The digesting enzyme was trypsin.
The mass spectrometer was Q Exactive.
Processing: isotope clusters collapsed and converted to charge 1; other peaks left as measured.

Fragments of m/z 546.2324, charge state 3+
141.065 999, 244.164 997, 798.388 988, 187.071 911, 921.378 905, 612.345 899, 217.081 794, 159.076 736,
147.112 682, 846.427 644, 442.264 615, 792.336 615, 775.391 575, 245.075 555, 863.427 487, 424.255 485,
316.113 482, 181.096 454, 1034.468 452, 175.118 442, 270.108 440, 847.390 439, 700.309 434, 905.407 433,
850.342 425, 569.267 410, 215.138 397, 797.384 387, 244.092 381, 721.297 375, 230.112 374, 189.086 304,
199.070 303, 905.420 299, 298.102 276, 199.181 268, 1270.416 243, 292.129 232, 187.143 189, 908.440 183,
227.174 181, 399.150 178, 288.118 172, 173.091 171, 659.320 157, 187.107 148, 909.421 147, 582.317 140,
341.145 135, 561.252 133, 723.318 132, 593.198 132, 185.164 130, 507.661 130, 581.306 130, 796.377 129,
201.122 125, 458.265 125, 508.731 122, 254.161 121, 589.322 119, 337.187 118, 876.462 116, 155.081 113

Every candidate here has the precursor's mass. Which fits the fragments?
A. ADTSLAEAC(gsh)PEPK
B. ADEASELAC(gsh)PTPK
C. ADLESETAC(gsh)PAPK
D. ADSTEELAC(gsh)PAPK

Best fit: B

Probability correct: 90%
Peak annotations: 147.112 y1 | 159.076 a2 | 187.071 b2 | 244.164 y2 | 288.118 a3 | 298.102 b3-18 | 316.113 b3 | 424.255 y4-18 | 442.264 y4 | 508.731 y7-18^2 | 850.342 y5 | 921.378 y6 | 1034.468 y7